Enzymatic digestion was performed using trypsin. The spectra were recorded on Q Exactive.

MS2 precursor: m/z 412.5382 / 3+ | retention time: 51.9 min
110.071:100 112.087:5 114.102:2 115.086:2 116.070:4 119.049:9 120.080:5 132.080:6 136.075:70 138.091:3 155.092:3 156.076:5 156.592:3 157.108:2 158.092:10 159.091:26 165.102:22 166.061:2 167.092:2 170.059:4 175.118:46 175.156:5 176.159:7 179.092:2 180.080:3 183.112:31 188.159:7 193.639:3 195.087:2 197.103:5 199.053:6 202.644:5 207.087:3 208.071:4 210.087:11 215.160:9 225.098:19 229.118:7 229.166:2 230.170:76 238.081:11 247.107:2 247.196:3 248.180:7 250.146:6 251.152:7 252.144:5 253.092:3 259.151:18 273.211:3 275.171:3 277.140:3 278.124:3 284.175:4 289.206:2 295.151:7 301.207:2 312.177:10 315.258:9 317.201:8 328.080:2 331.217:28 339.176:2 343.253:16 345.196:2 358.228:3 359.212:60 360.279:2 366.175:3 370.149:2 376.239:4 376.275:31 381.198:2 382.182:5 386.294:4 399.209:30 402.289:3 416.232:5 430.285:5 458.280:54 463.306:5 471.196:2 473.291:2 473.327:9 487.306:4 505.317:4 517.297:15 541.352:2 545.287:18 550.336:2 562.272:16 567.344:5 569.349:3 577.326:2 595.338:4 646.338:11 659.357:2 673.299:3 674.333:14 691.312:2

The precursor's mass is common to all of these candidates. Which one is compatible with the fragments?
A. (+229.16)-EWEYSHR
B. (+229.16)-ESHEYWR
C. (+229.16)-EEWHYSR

Option: A; peptide: (+229.16)-EWEYSHR. The counts of b and y ions that match are 9 for A, 2 for B and 4 for C.

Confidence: near certain, 99%
Identified fragments:
- 110.071: immonium H
- 112.087: immonium R-NH3
- 136.075: immonium Y
- 156.592: y2++
- 157.108: y1-H2O
- 158.092: y1-NH3
- 159.091: immonium W
- 175.118: y1
- 197.103: SH-CO internal
- 207.087: SH-H2O internal
- 225.098: SH internal
- 230.170: tag ion
- 295.151: y2-NH3
- 312.177: y2
- 331.217: a1
- 359.212: b1
- 381.198: y3-H2O
- 382.182: y3-NH3
- 399.209: y3
- 517.297: a2
- 545.287: b2
- 562.272: y4
- 646.338: a3
- 673.299: y5-H2O
- 674.333: b3
- 691.312: y5